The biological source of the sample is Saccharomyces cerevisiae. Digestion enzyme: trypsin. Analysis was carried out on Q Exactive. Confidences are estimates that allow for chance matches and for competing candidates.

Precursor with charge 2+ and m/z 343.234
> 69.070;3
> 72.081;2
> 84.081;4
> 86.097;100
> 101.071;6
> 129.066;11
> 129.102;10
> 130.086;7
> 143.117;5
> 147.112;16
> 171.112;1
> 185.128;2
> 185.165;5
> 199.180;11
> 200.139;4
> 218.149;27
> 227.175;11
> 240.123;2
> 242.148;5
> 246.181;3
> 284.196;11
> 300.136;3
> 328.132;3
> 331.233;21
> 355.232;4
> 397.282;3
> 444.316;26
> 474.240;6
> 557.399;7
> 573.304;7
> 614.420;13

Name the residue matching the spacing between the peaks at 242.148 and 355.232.
The gap is 113.084, which matches leucine or isoleucine (L/I), residue mass 113.084.

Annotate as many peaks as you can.
| m/z | ion |
|---|---|
| 147.112 | y1 +K |
| 218.149 | y2 +A |
| 331.233 | y3 +I |
| 444.316 | y4 +I |
| 557.399 | y5 +I |
| 614.420 | y6 +G |
| 129.066 | b2 +AG |
| 242.148 | b3 +I |
| 355.232 | b4 +I |
| 129.102 | y1-H2O |
| 130.086 | y1-NH3 |
| 200.139 | y2-H2O |
| 101.071 | a2 |
| 143.117 | int GI-CO |
| 171.112 | int GI |
| 185.128 | int IA |
| 199.180 | int II-CO |
| 227.175 | int II |
| 284.196 | int GII |
| 397.282 | int GIII |
| 84.081 | imm(K-NH3) |
| 86.097 | imm(L/I) |

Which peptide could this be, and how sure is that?
AGIIIAK 0.99

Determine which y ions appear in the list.
y1, y2, y3, y4, y5 and y6.

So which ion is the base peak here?
It is imm(L/I) at m/z 86.097: the immonium ion of leucine or isoleucine.

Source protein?
Small ribosomal subunit protein uS5 (RPS2, P25443), residues 127 to 133.